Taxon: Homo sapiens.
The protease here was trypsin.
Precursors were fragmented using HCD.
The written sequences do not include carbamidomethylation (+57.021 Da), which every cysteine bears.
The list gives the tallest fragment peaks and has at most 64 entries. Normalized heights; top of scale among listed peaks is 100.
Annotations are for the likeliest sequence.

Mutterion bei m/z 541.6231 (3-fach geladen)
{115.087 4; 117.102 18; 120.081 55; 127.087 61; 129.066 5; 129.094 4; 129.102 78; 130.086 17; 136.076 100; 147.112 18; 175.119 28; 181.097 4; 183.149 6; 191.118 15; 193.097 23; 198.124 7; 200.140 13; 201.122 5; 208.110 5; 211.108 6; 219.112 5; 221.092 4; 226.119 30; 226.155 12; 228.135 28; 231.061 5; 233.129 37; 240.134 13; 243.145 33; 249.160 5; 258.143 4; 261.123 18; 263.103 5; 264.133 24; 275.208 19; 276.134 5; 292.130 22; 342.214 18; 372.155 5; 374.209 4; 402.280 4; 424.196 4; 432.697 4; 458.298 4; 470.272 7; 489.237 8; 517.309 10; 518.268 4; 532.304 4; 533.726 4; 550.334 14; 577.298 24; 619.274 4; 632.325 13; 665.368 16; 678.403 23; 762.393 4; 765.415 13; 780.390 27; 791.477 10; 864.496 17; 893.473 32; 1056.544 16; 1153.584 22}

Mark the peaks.
y1: 147.11
y2: 275.21
y4: 550.33
y5: 665.37
y6: 780.39
y7: 893.47
y8: 1056.54
y9: 1153.58
y9^2: 577.30
b2: 243.15
b3: 342.21
b4: 470.27
y1-H2O: 129.10
y1-NH3: 130.09
y10-H2O^2: 632.33
b2-NH3: 226.12
int VQ-CO: 200.14
int VQ: 228.14
int DD: 231.06
int PY-CO: 233.13
int PY: 261.12
int DF: 263.10
int FQ: 276.13
int PYL: 374.21
int PYLD: 489.24
imm(F): 120.08
imm(Y): 136.08

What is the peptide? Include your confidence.
(+43.01)-AKVQPYLDDFQKK
Probability correct: 99%

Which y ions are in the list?
y1, y2, y4, y5, y6, y7, y8 and y9.